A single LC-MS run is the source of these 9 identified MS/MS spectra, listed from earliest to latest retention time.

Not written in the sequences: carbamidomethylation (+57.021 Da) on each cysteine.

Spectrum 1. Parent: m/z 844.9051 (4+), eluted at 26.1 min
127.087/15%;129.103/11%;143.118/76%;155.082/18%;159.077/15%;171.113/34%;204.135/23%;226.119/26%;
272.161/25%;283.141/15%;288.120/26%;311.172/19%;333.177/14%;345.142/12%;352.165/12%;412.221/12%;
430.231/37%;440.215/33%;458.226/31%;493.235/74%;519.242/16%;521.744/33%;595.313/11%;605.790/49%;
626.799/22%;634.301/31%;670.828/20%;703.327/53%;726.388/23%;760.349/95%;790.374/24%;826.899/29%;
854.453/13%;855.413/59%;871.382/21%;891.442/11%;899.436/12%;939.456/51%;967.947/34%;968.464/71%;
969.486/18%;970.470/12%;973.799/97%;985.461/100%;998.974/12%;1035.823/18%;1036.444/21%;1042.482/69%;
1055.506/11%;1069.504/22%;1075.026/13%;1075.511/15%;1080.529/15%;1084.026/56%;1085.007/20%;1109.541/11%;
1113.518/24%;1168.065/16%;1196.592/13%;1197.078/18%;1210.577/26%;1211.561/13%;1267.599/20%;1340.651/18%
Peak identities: y2+ (204.135), y3+ (333.177), y5+ (519.242), y7+ (703.327), y7++ (352.165), y8+ (760.349), y10+ (985.461), y10++ (493.235), y11+ (1042.482), y11++ (521.744), y12+ (1113.518), y13+ (1210.577), y13++ (605.790), y14+ (1267.599), y14++ (634.301), y18++ (790.374), y33+++ (973.799), y35+++ (1035.823), y36+++ (1069.504), b2+ (171.113), b3+ (272.161), b5+ (458.226), b20++ (899.436), b24++ (1055.506), b25++ (1084.026), b27++ (1168.065), y1-H2O+ (129.103), y9-NH3+ (871.382), b4-H2O+ (311.172), b5-H2O+ (440.215), b21-NH3++ (939.456), b25-NH3++ (1075.511), a2+ (143.118), a5+ (430.231), internal PG-CO (127.087), internal PG (155.082), internal TG (159.077), internal PQ (226.119), internal GPQ (283.141), internal TGE (288.120), internal GETG (345.142), internal KGEP (412.221)
What it could be:
1. GLTGEPGPAGSKGETGSKGEPGSAGPAGPQGPSGEEGK, probability 90%

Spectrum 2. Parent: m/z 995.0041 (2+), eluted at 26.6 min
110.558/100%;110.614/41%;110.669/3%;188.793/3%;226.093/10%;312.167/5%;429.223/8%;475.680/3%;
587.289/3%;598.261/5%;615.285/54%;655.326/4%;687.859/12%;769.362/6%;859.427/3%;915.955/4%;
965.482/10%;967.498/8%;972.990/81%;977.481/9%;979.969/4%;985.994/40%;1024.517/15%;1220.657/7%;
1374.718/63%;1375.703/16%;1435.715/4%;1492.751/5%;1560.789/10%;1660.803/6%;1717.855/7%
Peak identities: y11+ (967.498), y12+ (1024.517), y14+ (1220.657), y16+ (1374.718), y16++ (687.859), y18+ (1560.789), y20++ (915.955), b4+ (429.223), b6+ (615.285), b8+ (769.362), b10+ (965.482), b16+ (1435.715), b19+ (1660.803), b20+ (1717.855), b20++ (859.427), y3-NH3+ (312.167), b6-NH3+ (598.261), b13-NH3++ (587.289), p-H2O++ (985.994)
What it could be:
1. TGNRGEPGPVGPAGSTGPAGPR, probability 90%

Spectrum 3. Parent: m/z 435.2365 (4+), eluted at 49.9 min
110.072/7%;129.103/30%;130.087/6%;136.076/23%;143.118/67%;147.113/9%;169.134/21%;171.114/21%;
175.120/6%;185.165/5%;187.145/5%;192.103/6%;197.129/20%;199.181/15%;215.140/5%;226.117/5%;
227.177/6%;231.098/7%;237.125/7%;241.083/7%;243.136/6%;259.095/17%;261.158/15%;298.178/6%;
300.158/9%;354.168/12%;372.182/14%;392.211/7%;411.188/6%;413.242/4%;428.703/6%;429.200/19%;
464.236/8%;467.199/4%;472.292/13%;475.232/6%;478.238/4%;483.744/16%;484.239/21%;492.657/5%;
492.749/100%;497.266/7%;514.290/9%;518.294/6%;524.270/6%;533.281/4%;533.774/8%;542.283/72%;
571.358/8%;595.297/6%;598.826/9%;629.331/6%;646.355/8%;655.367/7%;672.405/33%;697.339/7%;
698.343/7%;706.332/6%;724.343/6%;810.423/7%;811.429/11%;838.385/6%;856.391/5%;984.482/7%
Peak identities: y1+ (147.113), y2+ (261.158), y4+ (518.294), y5+ (646.355), y6++ (392.211), y8++ (464.236), y9+ (984.482), y9++ (492.749), y11++ (598.826), b2+ (171.114), b3+ (300.158), b4+ (429.200), b5+ (542.283), b6+ (655.367), y1-H2O+ (129.103), y1-NH3+ (130.087), y5-NH3+ (629.331), y9-H2O++ (483.744), y9-NH3++ (484.239), y10-H2O++ (533.281), y10-NH3++ (533.774), b4-H2O+ (411.188), b5-H2O+ (524.270), a2+ (143.118), a5+ (514.290), internal LL-CO (199.181), internal IE-CO (215.140), internal LL (227.177), internal EE-CO (231.098), internal EE-H2O (241.083), internal IE (243.136), internal EE (259.095), imm H (110.072)
What it could be:
1. GIEELLVGGSHQKENK, probability 99%

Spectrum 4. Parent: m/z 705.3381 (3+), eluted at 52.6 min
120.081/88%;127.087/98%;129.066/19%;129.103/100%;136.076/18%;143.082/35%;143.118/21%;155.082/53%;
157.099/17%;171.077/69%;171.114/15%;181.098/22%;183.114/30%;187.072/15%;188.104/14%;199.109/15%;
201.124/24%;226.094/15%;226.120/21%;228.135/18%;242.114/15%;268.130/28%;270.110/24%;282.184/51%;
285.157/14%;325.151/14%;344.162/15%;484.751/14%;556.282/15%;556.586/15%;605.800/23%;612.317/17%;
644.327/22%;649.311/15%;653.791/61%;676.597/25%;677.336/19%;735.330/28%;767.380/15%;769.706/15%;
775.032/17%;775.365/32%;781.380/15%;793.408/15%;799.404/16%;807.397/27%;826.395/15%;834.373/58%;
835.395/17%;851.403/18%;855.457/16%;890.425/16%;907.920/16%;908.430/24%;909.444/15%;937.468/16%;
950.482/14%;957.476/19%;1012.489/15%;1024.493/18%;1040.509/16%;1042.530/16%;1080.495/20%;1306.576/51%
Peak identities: y8+ (851.403), y9+ (908.430), y13+ (1306.576), y13++ (653.791), y14++ (735.330), y16++ (834.373), b2+ (201.124), y1-H2O+ (129.103), y9-H2O+ (890.425), b2-H2O+ (183.114), b3-H2O+ (282.184), imm F (120.081), imm Y (136.076)
What it could be:
1. VTVFPTYPEGDGGRMSDTGK, probability 90%

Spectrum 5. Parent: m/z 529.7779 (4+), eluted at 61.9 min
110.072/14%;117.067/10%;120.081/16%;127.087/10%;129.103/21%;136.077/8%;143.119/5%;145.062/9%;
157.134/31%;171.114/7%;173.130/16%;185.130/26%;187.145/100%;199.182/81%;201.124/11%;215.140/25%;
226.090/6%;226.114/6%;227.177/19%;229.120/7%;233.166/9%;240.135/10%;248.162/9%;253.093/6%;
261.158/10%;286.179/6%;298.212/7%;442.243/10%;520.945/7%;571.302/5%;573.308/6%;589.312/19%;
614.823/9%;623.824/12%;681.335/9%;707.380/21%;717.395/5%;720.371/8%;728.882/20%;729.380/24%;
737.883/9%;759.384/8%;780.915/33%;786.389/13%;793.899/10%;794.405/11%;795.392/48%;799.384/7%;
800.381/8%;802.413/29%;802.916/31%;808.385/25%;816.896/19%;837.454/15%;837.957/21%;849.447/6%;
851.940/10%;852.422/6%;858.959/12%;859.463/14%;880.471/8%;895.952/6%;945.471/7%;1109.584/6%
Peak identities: y2+ (248.162), y4+ (442.243), y5+ (589.312), y7+ (880.471), y16++ (945.471), b2+ (227.177), y1-H2O+ (129.103), y5-H2O+ (571.302), a2+ (199.182), imm H (110.072), imm F (120.081), imm Y (136.077)
What it could be:
1. LLSSLDIDHNQYKFGHTK, probability 90%

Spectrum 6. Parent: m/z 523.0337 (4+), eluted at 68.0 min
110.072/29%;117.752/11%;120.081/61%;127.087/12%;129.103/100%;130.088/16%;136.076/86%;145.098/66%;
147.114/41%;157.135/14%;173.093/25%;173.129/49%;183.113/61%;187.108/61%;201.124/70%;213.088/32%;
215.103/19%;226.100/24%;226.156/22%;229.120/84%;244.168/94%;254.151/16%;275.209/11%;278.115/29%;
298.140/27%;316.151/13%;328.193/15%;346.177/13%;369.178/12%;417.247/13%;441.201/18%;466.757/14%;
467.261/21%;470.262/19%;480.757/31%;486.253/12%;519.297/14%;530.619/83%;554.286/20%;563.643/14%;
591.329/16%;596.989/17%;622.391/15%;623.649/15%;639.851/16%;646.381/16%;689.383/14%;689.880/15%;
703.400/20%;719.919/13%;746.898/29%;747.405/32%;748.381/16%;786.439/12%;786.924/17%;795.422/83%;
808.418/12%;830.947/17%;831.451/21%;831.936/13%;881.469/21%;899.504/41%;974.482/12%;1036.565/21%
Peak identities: y1+ (147.114), y2+ (244.168), y8+ (899.504), y9+ (1036.565), y11++ (639.851), y12++ (689.383), y13++ (746.898), y14++ (795.422), y14+++ (530.619), y15++ (830.947), y16++ (881.469), b2+ (229.120), b3+ (328.193), y1-H2O+ (129.103), y1-NH3+ (130.088), y2-H2O+ (226.156), y14-NH3++ (786.924), a2+ (201.124), internal DVT-H2O (298.140), internal DVT (316.151), internal PDVE (441.201), internal PDVEL (554.286), imm H (110.072), y12++ isotope (689.880), y13++ isotope (747.405), y15++ isotope (831.451)
What it could be:
1. LDVTAPDVELHGPELKMPK, probability 99%

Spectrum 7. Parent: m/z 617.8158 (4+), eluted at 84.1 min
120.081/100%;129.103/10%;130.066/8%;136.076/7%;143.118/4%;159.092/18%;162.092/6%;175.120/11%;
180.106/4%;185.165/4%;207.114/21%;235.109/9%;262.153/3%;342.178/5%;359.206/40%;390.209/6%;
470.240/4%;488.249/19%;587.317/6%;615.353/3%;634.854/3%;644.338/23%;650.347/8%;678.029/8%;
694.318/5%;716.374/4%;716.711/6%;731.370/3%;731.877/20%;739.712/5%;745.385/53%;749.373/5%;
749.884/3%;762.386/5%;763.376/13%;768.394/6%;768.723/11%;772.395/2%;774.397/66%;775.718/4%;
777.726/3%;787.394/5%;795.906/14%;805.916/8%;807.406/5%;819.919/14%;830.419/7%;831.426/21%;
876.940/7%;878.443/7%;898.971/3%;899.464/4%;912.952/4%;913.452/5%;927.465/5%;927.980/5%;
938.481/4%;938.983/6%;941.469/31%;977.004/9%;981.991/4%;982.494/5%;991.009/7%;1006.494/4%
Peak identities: y1+ (175.120), y2+ (262.153), y3+ (359.206), y3++ (180.106), y4+ (488.249), y5+ (587.317), y6+ (644.338), y7+ (830.419), y11++ (650.347), y12++ (731.877), y13++ (795.906), y14++ (831.426), y17+++ (678.029), y18+++ (716.374), y19+++ (745.385), y20+++ (774.397), b2+ (235.109), b6+ (694.318), b7+ (807.406), b8+ (878.443), b9+ (1006.494), b13++ (763.376), b14++ (819.919), b15++ (912.952), b16++ (941.469), b17++ (991.009), y3-NH3+ (342.178), y4-H2O+ (470.240), y13-NH3++ (787.394), b17-H2O++ (981.991), b17-NH3++ (982.494), a2+ (207.114), imm F (120.081), imm Y (136.076), imm W (159.092), y18+++ isotope (716.711), b15++ isotope (913.452)
What it could be:
1. FSSDRTIAQYAREIWGVEPSR, probability 99%

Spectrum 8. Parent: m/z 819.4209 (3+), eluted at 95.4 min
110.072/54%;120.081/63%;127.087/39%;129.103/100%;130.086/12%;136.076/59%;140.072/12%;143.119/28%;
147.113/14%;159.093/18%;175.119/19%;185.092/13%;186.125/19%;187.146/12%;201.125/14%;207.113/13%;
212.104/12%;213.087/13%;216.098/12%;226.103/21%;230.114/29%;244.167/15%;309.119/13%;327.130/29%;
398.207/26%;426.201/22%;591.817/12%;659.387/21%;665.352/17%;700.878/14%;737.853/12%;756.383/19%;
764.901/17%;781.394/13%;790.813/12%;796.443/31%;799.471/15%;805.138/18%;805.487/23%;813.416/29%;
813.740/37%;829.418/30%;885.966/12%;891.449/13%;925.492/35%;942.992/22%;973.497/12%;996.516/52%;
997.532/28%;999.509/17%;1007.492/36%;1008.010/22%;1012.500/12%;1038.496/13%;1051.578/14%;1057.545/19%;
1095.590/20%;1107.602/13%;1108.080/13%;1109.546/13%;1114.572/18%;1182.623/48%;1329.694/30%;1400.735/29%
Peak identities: y1+ (175.119), y6+ (659.387), y7+ (796.443), y8+ (925.492), y9+ (996.516), y10+ (1095.590), y11+ (1182.623), y11++ (591.817), y12+ (1329.694), y12++ (665.352), y13+ (1400.735), y13++ (700.878), y14++ (764.901), y15++ (829.418), y16++ (885.966), y17++ (942.992), y18++ (1007.492), b2+ (230.114), y14-NH3++ (756.383), b2-H2O+ (212.104), b2-NH3+ (213.087), b3-NH3+ (327.130), b4-NH3+ (426.201), b7-H2O+ (781.394), b9-H2O+ (1038.496), p-H2O+++ (813.416), p-NH3+++ (813.740), internal VT (201.125), internal TN (216.098), imm H (110.072), imm F (120.081)
What it could be:
1. QTNVENLEQAFSVAEHNLGVTR, probability 90%

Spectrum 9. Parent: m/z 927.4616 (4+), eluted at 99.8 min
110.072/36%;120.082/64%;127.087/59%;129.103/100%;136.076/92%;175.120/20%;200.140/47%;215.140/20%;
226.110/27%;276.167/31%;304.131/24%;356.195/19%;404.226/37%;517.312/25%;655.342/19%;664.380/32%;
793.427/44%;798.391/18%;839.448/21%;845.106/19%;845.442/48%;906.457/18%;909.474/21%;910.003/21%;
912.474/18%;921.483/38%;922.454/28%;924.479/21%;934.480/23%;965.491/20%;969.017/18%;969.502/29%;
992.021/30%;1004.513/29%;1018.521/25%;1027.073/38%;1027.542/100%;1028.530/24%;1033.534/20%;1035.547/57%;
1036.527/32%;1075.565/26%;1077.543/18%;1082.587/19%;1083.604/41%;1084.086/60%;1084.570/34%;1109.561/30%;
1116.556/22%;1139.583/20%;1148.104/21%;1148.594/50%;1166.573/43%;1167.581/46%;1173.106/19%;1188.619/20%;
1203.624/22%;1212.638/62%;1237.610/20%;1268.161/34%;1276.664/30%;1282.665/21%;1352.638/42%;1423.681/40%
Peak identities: y1+ (175.120), y2+ (276.167), y3+ (404.226), y4+ (517.312), y5+ (664.380), y6+ (793.427), y7+ (921.483), y9+ (1166.573), y10+ (1237.610), b10+ (1004.513), b11+ (1167.581), b13+ (1352.638), b14+ (1423.681), b16++ (798.391), b3-H2O+ (304.131), a11+ (1139.583), imm F (120.082), imm Y (136.076)
What it could be:
1. ASYSAPLRSAYQGAGDLLDFSLADAMNQEFLQTR, probability 90%

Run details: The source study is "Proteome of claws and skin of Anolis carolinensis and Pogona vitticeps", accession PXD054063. Species in the dataset: Anolis carolinensis and Pogona vitticeps. The study tests whether genes linked to claws (hair keratin homologs and epidermal differentiation complex genes EDYM1 and EDCCs) are expressed as proteins in lizard claws. Claws or claw-bearing toes and skin of the green anole and bearded dragon were compared by shotgun proteomics. Sample details: material: back skin. Proteolytic enzyme: trypsin. Instrument: Orbitrap Exploris 480, HCD.